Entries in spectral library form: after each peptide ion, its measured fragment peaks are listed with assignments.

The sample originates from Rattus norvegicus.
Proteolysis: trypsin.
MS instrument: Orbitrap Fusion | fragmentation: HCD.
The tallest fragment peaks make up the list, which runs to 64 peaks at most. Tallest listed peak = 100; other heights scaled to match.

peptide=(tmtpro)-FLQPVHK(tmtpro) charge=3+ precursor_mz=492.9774
120.081; 9% "immonium F"
144.078; 6%
144.115; 2%
156.077; 8%
169.133; 15% "int(PV-CO)"
175.119; 3%
197.129; 3% "int(PV)"
215.152; 5%
230.170; 12%
232.177; 2%
233.180; 3%
237.134; 2% "int(VH)"
242.150; 3% "int(LQ)"
248.194; 5%
255.145; 5%
257.159; 3%
265.129; 2%
266.161; 2%
272.171; 3%
283.187; 2%
285.669; 2%
285.688; 4%
294.693; 23% "y2++"
299.685; 2%
304.211; 2%
305.214; 24% "cleaved tag"
322.240; 4%
323.225; 6%
334.187; 2% "int(PVH)"
349.219; 2%
359.216; 3%
376.252; 3%
388.287; 13%
404.283; 4%
417.183; 2%
420.241; 3%
424.287; 20% "a1+"
430.252; 2%
431.257; 3%
432.252; 2%
434.259; 3%
450.317; 2%
450.722; 2%
451.281; 4%
451.319; 56% "y1+"
452.282; 100% "b1+"
461.303; 3%
472.287; 2%
537.372; 7% "a2+"
565.366; 57% "b2+"
570.368; 4% "y2-H2O+"
571.355; 2% "y2-NH3+"
582.393; 15%
588.378; 34% "y2+"
665.430; 9% "a3+"
672.404; 3%
687.447; 4% "y3+"
692.422; 3%
693.425; 57% "b3+"
725.430; 2%
743.440; 17%
784.500; 7% "y4+"
861.550; 2% "a5+"
889.546; 2% "b5+"
Reliability: high

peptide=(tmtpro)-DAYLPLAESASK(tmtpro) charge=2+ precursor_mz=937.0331
122.354; 2%
157.283; 2%
169.097; 2%
175.119; 2%
179.170; 3%
183.149; 7% "int(LP-CO)"
203.824; 2%
211.144; 6% "int(LP)"
224.761; 2%
230.170; 19%
232.177; 6%
233.180; 14%
267.457; 2%
282.181; 6% "int(PLA)"
305.214; 16% "cleaved tag"
322.241; 5%
323.225; 3%
333.604; 2%
348.257; 4%
376.251; 4%
388.288; 8%
390.209; 3%
411.223; 3% "int(PLAE)"
418.298; 3%
419.239; 4%
420.241; 74% "b1+"
422.544; 2%
434.256; 2%
451.320; 31% "y1+"
463.283; 8% "a2+"
475.320; 3%
491.278; 58% "b2+"
496.318; 2%
505.237; 4%
538.352; 27% "y2+"
569.293; 2% "int(PLAESA)"
609.389; 14% "y3+"
626.347; 38% "a3+"
636.331; 3% "b3-H2O+"
654.341; 100% "b3+"
696.421; 24% "y4+"
721.113; 3%
739.431; 17% "a4+"
749.416; 2% "b4-H2O+"
767.426; 61% "b4+"
807.452; 4% "y5-H2O+"
825.462; 11% "y5+"
864.479; 2% "b5+"
877.474; 3%
896.500; 9% "y6+"
945.502; 3%
952.519; 4%
977.560; 8% "b6+"
1048.599; 3% "b7+"
1106.637; 30% "y8+"
1128.685; 2%
1219.721; 2% "y9+"
1413.240; 2%
1414.433; 3%
1546.298; 2%
1594.087; 2%
1713.925; 3%
1716.923; 3%
1717.934; 3%
Reliability: high

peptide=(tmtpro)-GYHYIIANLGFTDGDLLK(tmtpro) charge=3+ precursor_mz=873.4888
120.081; 7% "immonium F"
136.076; 36% "immonium Y"
177.102; 2%
186.087; 2% "int(AN)"
199.180; 3% "int(II-CO)"
200.139; 2% "int(NL-CO)"
217.082; 2% "int(TD)"
227.175; 2% "int(II)"
228.134; 3% "int(NL)"
230.170; 7%
233.180; 2%
249.123; 2% "int(FT)"
249.160; 4% "int(YI-CO)"
277.154; 3% "int(YI)"
285.155; 2% "int(NLG)"
288.082; 2% "int(DGD)"
299.171; 4% "int(IAN)"
301.129; 2% "int(YH)"
305.214; 6% "cleaved tag"
317.685; 20%
323.225; 2%
331.181; 4%
331.682; 100% "b3++"
339.166; 2%
362.235; 9% "b1+"
388.287; 4%
389.130; 2% "int(TDGD)"
399.216; 12%
412.255; 2% "int(IIAN)"
412.712; 4%
413.214; 96% "b4++"
450.316; 2%
451.320; 51% "y1+"
455.758; 19%
469.756; 43% "b5++"
497.304; 8% "a2+"
512.301; 3%
524.296; 2%
525.299; 49% "b2+"
544.318; 3%
561.817; 8% "b7++"
564.404; 24% "y2+"
590.346; 2%
600.348; 3%
618.838; 6% "b8++"
634.363; 11% "a3+"
661.354; 2%
662.358; 55% "b3+"
675.380; 3% "b9++"
677.488; 12% "y3+"
792.515; 3% "y4+"
797.426; 8% "a4+"
815.974; 2%
816.475; 2%
825.421; 19% "b4+"
849.536; 8% "y5+"
900.018; 2%
910.511; 3% "a5+"
938.505; 11% "b5+"
964.563; 3% "y6+"
1051.589; 4% "b6+"
1065.610; 3% "y7+"
1122.627; 2% "b7+"
1269.699; 2% "y9+"
Reliability: high

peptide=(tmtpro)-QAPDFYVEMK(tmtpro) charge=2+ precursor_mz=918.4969
120.081; 6% "immonium F"
136.076; 8% "immonium Y"
179.170; 4%
207.124; 12%
212.679; 4%
212.685; 20%
213.087; 10% "int(PD)"
230.170; 26%
232.177; 5%
233.180; 12%
235.119; 16%
248.193; 6%
304.231; 3%
305.214; 29% "cleaved tag"
322.241; 10%
323.225; 4%
360.155; 11% "int(PDF)"
374.236; 4%
388.288; 7%
392.246; 14%
405.278; 24% "a1+"
406.262; 3%
418.298; 4%
432.270; 4%
433.273; 100% "b1+"
451.320; 52% "y1+"
476.315; 11% "a2+"
477.335; 4%
487.320; 5%
495.223; 6%
504.310; 39% "b2+"
505.330; 14%
523.218; 9% "int(PDFY)"
538.351; 4%
552.367; 18%
576.367; 19%
582.360; 21% "y2+"
605.313; 10%
613.825; 5%
627.823; 4%
633.388; 8%
665.451; 8%
690.410; 7%
693.392; 6% "y3-H2O+"
711.403; 19% "y3+"
716.390; 28% "b4+"
751.330; 5% "int(PDFYVE)"
791.456; 5%
810.471; 11% "y4+"
812.520; 5%
835.462; 5% "a5+"
863.458; 14% "b5+"
906.485; 15%
973.532; 6% "y5+"
998.526; 8% "a6+"
1020.527; 28%
1026.521; 14% "b6+"
1120.600; 6% "y6+"
1125.587; 5% "b7+"
1254.630; 5% "b8+"
1332.680; 9% "y8+"
1675.843; 4%
1679.858; 4%
1680.861; 4%
Reliability: high

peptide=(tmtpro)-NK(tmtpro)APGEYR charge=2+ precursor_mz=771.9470
136.076; 4% "immonium Y"
158.092; 2% "y1-NH3+"
175.119; 17% "y1+"
206.093; 3%
212.442; 2%
212.447; 5%
212.454; 26%
212.460; 2%
212.465; 3%
212.470; 3%
212.476; 3%
212.481; 4%
212.485; 7%
212.490; 6%
212.494; 4%
212.499; 2%
230.170; 14%
248.193; 2%
272.172; 3%
301.557; 5%
305.214; 3% "cleaved tag"
321.156; 3% "y2-NH3+"
322.241; 2%
323.225; 3%
338.182; 49% "y2+"
388.287; 4%
419.257; 6% "b1+"
436.284; 4%
447.187; 3% "int(PGEY)"
604.272; 4% "y5-NH3+"
618.388; 2%
621.298; 19% "y5+"
692.336; 9% "y6+"
693.433; 6%
695.435; 4%
736.478; 2%
737.478; 3%
764.469; 8%
766.470; 14%
794.466; 3%
823.564; 3% "a2+"
851.560; 7% "b2+"
894.600; 3% "a3+"
922.597; 7% "b3+"
1047.586; 3%
1048.593; 4%
1049.590; 8%
1124.640; 2% "y7+"
1139.577; 2%
1205.710; 3% "b6+"
1228.661; 2%
1230.661; 3%
1238.676; 4%
1295.698; 2%
1296.703; 3%
1313.722; 8%
1367.733; 12%
1368.738; 21%
1382.750; 3%
1384.760; 36%
1385.764; 55%
1386.762; 100%
1413.755; 2%
1414.758; 7%
Reliability: high

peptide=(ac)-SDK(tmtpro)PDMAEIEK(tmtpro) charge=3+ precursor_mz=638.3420
173.092; 3% "int(AE-CO)"
175.090; 5% "int(MA-CO)"
185.092; 8% "int(PD-CO)"
194.648; 2%
197.128; 11%
201.087; 13% "int(AE)"
203.085; 4% "int(MA)"
213.087; 90% "int(PD)"
215.139; 10% "int(EI-CO)"
225.123; 3% "int(EI-H2O)"
227.066; 13% "b2-H2O+"
230.114; 3%
230.170; 14%
232.177; 3%
233.180; 7%
243.134; 3% "int(EI)"
245.077; 2% "b2+"
250.118; 3%
262.103; 2%
281.679; 3% "y2-H2O++"
284.124; 3%
305.214; 51% "cleaved tag"
316.132; 3%
323.224; 3%
324.118; 2%
326.117; 3%
332.127; 6% "int(MAE)"
339.193; 2% "b3++"
344.127; 24% "int(PDM)"
369.159; 4%
387.170; 3%
387.283; 3%
388.288; 79%
397.154; 2%
405.314; 3%
415.164; 10% "int(PDMA)"
433.175; 2%
436.228; 4% "b5-H2O++"
450.316; 3%
451.320; 77% "y1+"
461.305; 3%
516.212; 3%
525.288; 4%
529.377; 3%
531.310; 2%
542.257; 12%
544.207; 9% "int(PDMAE)"
548.336; 13% "int(DK(tmtpro))"
562.352; 20% "y2-H2O+"
579.359; 3%
580.362; 73% "y2+"
645.389; 5% "int(DK(tmtpro)P)"
649.384; 16% "a3+"
659.369; 11% "b3-H2O+"
676.376; 4%
677.379; 100% "b3+"
693.446; 26% "y3+"
804.479; 5% "y4-H2O+"
822.490; 9% "y4+"
871.448; 4% "b5-H2O+"
889.458; 35% "b5+"
893.526; 6% "y5+"
1020.498; 4% "b6+"
1220.578; 4% "b8+"
Reliability: high